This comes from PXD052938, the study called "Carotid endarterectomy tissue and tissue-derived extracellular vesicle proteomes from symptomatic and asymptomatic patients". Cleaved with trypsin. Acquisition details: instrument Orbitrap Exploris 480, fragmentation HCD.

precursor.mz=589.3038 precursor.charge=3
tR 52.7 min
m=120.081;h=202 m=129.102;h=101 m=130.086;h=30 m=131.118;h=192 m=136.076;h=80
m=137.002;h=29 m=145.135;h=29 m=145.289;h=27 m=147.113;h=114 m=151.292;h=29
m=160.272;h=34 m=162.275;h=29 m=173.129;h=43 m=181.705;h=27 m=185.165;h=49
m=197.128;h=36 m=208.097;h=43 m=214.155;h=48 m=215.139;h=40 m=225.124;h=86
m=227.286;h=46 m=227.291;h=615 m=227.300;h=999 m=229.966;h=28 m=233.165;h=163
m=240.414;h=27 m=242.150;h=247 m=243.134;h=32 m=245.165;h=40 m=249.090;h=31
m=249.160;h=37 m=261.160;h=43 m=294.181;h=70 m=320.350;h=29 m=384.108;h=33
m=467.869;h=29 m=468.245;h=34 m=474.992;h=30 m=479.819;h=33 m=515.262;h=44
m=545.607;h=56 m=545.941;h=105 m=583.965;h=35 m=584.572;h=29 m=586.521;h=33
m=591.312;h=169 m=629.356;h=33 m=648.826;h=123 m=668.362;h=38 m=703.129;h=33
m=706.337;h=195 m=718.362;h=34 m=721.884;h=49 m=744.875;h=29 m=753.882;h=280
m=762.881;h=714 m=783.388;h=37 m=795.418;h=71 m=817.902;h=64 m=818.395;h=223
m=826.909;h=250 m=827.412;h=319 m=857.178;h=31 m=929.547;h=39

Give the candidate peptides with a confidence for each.
IQLDDERIDSLSSFK, probability 0.99

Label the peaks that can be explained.
- y1 +K, 147.113
- y2 +F, 294.181
- y4 +SS, 468.245
- y6 +SL, 668.362
- y7 +D, 783.388
- y10^2 +ERI, 591.312
- y11^2 +D, 648.826
- y12^2 +D, 706.337
- y13^2 +L, 762.881
- y14^2 +Q, 826.909
- b2 +IQ, 242.150
- y1-18, 129.102
- y1-17, 130.086
- y13-18^2, 753.882
- y14-18^2, 817.902
- y14-17^2, 818.395
- b2-17, 225.124
- a2, 214.155
- immonium F, 120.081
- y14^2 iso1, 827.412

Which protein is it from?
Collagen alpha-2(VI) chain (COL6A2, P12110), residues 674 to 688.

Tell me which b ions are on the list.
b2.